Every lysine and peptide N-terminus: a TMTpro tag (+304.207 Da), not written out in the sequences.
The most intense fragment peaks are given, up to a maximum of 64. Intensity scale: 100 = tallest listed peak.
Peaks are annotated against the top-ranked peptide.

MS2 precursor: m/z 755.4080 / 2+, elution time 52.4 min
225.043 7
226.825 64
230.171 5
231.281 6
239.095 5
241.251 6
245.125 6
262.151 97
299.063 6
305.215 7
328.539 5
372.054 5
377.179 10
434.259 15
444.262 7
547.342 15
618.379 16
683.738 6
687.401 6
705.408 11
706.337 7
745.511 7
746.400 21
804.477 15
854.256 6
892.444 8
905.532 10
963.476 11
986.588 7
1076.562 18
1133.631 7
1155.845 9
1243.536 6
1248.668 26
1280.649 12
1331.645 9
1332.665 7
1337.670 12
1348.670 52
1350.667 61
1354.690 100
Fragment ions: 262.151 is y_2; 377.179 is y_3; 706.337 is y_6; 892.444 is y_8; 963.476 is y_9; 1076.562 is y_10; 434.259 is b_1; 547.342 is b_2; 618.379 is b_3; 705.408 is b_4; 804.477 is b_5; 905.532 is b_6; 1133.631 is b_8; 1248.668 is b_9; 245.125 is y_2-NH3; 687.401 is b_4-H2O; 986.588 is b_7-H2O; 746.400 is precursor-H2O 2+; 305.215 is tag ion
Sequence: Q(+0.98)LASVTVEDSR (0.99)
Mods: deamidation on Q1 | Molecular formula: C57[13C]7H109N15[15N]2O24 | Error: +0.5 ppm | Explained intensity: 44% | Residues the ladder does not order: V7-E8, S10-R11

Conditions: Proteolytic enzyme: trypsin. Tandem mass spectra were obtained on Orbitrap Fusion Lumos.